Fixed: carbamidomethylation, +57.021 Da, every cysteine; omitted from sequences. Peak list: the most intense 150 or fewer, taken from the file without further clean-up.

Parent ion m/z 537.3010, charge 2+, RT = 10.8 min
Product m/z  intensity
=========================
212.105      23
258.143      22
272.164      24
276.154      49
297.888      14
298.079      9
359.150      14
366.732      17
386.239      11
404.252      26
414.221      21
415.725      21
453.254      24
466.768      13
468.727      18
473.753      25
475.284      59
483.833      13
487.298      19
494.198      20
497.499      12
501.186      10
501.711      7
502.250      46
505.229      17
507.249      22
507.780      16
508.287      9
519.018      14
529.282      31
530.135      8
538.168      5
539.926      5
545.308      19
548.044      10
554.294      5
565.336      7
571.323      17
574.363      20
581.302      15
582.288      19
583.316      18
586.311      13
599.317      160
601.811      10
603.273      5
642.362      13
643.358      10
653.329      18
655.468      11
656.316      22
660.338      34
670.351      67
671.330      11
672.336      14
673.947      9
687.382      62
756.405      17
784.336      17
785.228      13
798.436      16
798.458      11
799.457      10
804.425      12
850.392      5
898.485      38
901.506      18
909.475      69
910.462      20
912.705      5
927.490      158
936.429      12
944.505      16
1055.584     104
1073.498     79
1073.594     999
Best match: RLAEEAKEK (confidence 99%)
Modifications: none; Molecular formula: C45H80N14O16; Precursor error: -0.2 ppm; Backbone bonds with an ion: 5 of 8; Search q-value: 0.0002; Protein: ATP synthase subunit b (atpF, Q9AB66); Residues: 93-101; Measured neutral mass: 1072.587 Da; Stretches of unproven order: R1-L2, A3-E5
What each peak is: y2-H2O (258.143); y2 (276.154); y3-H2O (386.239); y3 (404.252); b4-NH3 (453.254); y4 (475.284); a5 (571.323); b5-H2O (581.302); b5-NH3 (582.288); y5-H2O (586.311); b5 (599.317); b6-NH3 (653.329); b6 (670.351); b7 (798.436); y7 (804.425); b8-H2O (909.475); b8-NH3 (910.462); b8 (927.490); precursor (1073.594)

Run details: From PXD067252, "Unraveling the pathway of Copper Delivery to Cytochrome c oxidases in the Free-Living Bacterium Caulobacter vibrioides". Biological source: Caulobacter vibrioides NA1000. Sample details: strain: NA1000; material: whole cells. Digestion of the proteins employed trypsin. Measured on timsTOF Pro.